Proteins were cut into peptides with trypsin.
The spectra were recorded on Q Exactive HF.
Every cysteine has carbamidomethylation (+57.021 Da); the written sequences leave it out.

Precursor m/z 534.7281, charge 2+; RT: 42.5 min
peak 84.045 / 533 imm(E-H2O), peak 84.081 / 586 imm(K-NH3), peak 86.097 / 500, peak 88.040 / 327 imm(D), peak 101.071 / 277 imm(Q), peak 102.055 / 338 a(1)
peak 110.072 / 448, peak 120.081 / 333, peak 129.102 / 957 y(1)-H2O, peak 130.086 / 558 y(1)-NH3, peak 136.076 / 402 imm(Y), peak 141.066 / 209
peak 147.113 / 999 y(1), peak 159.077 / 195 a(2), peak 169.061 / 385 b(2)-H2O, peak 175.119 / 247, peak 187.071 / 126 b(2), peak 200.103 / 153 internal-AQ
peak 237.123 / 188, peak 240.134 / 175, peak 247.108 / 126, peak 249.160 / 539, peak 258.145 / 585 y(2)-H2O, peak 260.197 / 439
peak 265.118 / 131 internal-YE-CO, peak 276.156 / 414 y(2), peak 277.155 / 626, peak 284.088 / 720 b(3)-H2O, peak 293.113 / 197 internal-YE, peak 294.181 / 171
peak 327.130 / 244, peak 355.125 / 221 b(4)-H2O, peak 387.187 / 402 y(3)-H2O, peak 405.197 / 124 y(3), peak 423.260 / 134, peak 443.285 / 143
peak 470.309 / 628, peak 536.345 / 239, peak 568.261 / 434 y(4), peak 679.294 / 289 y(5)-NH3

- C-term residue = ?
  K (lysine).

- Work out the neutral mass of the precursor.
  A neutral mass of 1067.442 Da follows from (m/z − 1.00728) × 2.

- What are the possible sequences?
  EGDAQYEEK
Conf.: high